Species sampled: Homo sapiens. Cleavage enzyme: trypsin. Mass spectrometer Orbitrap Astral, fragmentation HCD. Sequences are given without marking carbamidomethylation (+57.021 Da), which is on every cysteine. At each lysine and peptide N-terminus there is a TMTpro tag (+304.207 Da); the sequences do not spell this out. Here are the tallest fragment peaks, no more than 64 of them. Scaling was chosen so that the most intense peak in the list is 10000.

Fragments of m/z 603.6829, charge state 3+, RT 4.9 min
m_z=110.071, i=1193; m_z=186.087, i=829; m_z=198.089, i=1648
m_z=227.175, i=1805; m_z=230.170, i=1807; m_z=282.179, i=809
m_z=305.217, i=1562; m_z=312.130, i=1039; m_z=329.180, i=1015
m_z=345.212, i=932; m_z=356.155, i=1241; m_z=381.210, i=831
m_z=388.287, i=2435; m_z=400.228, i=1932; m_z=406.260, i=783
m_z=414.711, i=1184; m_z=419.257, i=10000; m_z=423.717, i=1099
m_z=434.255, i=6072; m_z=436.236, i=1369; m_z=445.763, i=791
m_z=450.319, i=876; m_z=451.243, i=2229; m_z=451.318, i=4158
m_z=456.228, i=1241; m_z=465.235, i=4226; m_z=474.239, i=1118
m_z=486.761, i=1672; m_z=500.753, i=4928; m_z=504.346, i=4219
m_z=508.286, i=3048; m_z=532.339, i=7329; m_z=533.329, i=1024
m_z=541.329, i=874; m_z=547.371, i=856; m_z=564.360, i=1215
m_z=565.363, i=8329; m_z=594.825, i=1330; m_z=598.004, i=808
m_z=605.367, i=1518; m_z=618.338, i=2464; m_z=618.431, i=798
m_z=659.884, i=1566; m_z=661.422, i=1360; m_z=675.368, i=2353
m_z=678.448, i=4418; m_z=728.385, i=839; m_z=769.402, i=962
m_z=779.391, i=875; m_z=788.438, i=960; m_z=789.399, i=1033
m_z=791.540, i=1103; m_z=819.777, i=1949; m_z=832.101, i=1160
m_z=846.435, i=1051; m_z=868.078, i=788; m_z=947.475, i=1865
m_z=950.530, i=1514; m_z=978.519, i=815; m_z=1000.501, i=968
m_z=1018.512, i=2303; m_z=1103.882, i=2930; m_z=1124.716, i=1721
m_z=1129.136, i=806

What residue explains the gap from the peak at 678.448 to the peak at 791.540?
Spacing 113.092 -> leucine or isoleucine (L/I), residue mass 113.084.

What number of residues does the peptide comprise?
Peptide length = 13 residues.

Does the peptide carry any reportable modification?
Negative.

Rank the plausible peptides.
1. EPSGGGGTALLNK (99%)

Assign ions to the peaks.
intact tag 305.217, PSGGG internal 356.155, a(1)+ 406.260, b(1)+ 434.255, y(1)+ 451.318, y(2)+ 565.363, precursor-NH3+++ 598.004, b(3)+ 618.338, y(3)-NH3+ 661.422, b(4)+ 675.368, y(3)+ 678.448, b(6)+ 789.399, y(4)+ 791.540, b(7)+ 846.435, b(8)+ 947.475, b(9)-H2O+ 1000.501, b(9)+ 1018.512

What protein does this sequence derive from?
mRNA decay activator protein ZFP36L2 (ZFP36L2, P47974), residues 103 to 115.

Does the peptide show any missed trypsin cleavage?
Zero missed sites.

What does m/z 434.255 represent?
Peak at m/z 434.255, assigned b(1)+: the first residue (E), charge 1+.

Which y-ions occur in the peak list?
y1, y2, y3 and y4.